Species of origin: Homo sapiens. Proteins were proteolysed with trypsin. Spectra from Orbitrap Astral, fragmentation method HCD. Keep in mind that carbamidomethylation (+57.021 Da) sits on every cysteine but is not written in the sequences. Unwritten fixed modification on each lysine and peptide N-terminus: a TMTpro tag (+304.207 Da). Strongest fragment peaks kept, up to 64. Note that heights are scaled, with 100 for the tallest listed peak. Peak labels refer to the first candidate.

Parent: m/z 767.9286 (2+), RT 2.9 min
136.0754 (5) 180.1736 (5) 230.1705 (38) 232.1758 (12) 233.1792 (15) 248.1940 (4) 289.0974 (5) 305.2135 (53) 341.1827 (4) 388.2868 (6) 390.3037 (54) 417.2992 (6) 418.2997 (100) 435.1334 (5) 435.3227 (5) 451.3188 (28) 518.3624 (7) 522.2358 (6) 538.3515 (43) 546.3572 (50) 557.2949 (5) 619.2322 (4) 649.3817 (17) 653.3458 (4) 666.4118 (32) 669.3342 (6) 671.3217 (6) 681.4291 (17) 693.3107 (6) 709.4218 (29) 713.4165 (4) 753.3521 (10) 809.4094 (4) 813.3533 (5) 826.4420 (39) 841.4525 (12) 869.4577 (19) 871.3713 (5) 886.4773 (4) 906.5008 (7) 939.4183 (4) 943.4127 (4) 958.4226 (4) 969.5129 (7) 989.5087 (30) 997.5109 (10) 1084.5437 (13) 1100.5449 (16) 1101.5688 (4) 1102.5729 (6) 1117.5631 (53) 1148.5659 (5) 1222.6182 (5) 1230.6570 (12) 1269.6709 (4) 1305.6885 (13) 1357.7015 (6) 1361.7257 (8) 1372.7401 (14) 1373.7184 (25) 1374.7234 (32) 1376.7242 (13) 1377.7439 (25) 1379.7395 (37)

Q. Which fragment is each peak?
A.
y1	451.3188
y2	538.3515
y3	666.4118
y4	826.4420
y5	989.5087
y6	1117.5631
b1	418.2997
b2	546.3572
b3	709.4218
b4	869.4577
b5	997.5109
b6	1084.5437
y3-NH3	649.3817
y4-NH3	809.4094
y6-NH3	1100.5449
a1	390.3037
a2	518.3624
a3	681.4291
a4	841.4525
a5	969.5129
int(CQ)	289.0974
imm(Y)	136.0754
whole tag	305.2135

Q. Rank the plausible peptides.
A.
1. IQYCQSK | 99%

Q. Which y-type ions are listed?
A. y1, y2, y3, y4, y5 and y6.

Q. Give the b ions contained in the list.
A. b1, b2, b3, b4, b5 and b6.

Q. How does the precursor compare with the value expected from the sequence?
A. The calculated m/z comes out at 767.9308, for an error of -2.9 ppm.

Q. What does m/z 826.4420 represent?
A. That peak, m/z 826.4420, is y4: the last 4 residues (CQSK), charge 1+.